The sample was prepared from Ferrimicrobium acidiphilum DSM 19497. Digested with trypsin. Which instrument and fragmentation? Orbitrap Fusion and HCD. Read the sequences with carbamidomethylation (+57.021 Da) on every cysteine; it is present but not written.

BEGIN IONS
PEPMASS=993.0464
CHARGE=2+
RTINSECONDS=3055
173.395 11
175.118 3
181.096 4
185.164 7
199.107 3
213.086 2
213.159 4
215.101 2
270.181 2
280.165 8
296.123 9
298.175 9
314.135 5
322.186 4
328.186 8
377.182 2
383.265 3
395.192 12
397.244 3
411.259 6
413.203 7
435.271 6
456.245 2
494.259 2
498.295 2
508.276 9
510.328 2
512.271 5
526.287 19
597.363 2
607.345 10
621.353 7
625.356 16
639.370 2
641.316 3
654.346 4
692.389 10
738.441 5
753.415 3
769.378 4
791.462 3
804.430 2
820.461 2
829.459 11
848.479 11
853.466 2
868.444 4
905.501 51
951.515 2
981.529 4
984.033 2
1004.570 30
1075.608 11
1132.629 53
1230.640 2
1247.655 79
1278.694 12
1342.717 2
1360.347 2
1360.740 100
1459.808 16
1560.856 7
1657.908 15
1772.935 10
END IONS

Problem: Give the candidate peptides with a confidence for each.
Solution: {"VIDPTVIDGAVGGVAWLFR": "99%"}

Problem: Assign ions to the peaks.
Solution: 175.118 is y1; 181.096 is int(PT-H2O); 185.164 is a2; 199.107 is int(PT); 213.086 is int(DP); 213.159 is b2; 280.165 is int(PTV-H2O); 296.123 is int(DPT-H2O); 298.175 is int(PTV); 314.135 is int(DPT); 322.186 is y2; 328.186 is b3; 411.259 is int(PTVI); 413.203 is int(DPTV); 435.271 is y3; 498.295 is a5; 508.276 is b5-H2O; 526.287 is b5; 597.363 is a6; 607.345 is b6-H2O; 621.353 is y4; 625.356 is b6; 692.389 is y5; 738.441 is b7; 791.462 is y6; 829.459 is y16 2+; 848.479 is y7; 853.466 is b8; 905.501 is y8; 981.529 is b10; 984.033 is prec-H2O 2+; 1004.570 is y9; 1075.608 is y10; 1132.629 is y11; 1247.655 is y12; 1342.717 is y13-H2O; 1360.740 is y13; 1459.808 is y14; 1560.856 is y15; 1657.908 is y16; 1772.935 is y17

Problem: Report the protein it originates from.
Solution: NADH-quinone oxidoreductase subunit L (nuoL, A0A0D8FYQ5), residues 569 to 587.

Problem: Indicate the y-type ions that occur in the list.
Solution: y1, y2, y3, y4, y5, y6, y7, y8, y9, y10, y11, y12, y13, y14, y15, y16 and y17.

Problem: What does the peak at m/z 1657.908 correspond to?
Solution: m/z 1657.908: y16, the last 16 residues (PTVIDGAVGGVAWLFR), charge 1+.

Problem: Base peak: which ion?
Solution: What appears at m/z 1360.740 is y13, namely the last 13 residues (IDGAVGGVAWLFR), charge 1+.